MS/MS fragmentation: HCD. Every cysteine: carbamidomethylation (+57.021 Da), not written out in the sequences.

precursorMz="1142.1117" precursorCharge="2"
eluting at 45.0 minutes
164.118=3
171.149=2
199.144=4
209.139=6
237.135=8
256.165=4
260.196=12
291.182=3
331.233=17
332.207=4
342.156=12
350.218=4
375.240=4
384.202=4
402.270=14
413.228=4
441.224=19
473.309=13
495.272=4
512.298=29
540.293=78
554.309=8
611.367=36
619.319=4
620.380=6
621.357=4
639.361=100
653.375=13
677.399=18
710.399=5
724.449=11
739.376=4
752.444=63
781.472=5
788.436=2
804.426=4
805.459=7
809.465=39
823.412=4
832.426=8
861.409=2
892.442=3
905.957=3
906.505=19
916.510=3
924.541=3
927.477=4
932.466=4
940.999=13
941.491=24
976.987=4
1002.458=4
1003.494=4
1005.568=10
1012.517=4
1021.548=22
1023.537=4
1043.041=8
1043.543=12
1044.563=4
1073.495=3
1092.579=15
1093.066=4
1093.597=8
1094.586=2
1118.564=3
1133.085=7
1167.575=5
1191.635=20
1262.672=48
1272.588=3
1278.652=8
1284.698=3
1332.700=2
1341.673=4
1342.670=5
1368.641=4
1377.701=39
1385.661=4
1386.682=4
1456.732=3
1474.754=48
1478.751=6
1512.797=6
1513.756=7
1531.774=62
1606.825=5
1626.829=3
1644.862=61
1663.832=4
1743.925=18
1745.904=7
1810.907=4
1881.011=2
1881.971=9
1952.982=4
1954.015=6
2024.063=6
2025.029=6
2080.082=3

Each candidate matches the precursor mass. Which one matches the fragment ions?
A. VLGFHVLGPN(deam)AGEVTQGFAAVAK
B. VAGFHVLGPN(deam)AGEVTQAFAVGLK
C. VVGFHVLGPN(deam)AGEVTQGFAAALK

Answer: C
Count the b and y ions that match: 3 for A, 4 for B and 39 for C.

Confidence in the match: 99%
Annotation: 260.196 -> y(2) | 331.233 -> y(3) | 402.270 -> y(4) | 473.309 -> y(5) | 620.380 -> y(6) | 677.399 -> y(7) | 805.459 -> y(8) | 1005.568 -> y(10) | 1191.635 -> y(12) | 1262.672 -> y(13) | 1474.754 -> y(15) | 1531.774 -> y(16) | 1644.862 -> y(17) | 1743.925 -> y(18) | 1881.011 -> y(19) | 940.999 -> y(19)²⁺ | 1043.041 -> y(21)²⁺ | 199.144 -> b(2) | 256.165 -> b(3) | 540.293 -> b(5) | 639.361 -> b(6) | 752.444 -> b(7) | 809.465 -> b(8) | 906.505 -> b(9) | 1021.548 -> b(10) | 1092.579 -> b(11) | 1278.652 -> b(13) | 1377.701 -> b(14) | 1478.751 -> b(15) | 1606.825 -> b(16) | 1663.832 -> b(17) | 832.426 -> b(17)²⁺ | 1810.907 -> b(18) | 905.957 -> b(18)²⁺ | 1881.971 -> b(19) | 941.491 -> b(19)²⁺ | 1952.982 -> b(20) | 976.987 -> b(20)²⁺ | 1012.517 -> b(21)²⁺ | 788.436 -> y(8)-NH3 | 1456.732 -> y(15)-H2O | 1513.756 -> y(16)-H2O | 1626.829 -> y(17)-H2O | 621.357 -> b(6)-H2O | 823.412 -> b(17)-H2O²⁺ | 932.466 -> b(19)-H2O²⁺ | 1003.494 -> b(21)-H2O²⁺ | 171.149 -> a(2) | 512.298 -> a(5) | 611.367 -> a(6) | 724.449 -> a(7) | 781.472 -> a(8) | 209.139 -> int(HV-CO) | 237.135 -> int(HV) | 342.156 -> int(GFH) | 350.218 -> int(HVL) | 384.202 -> int(FHV) | 441.224 -> int(VGFH) | 1043.543 -> y(21)²⁺ isotope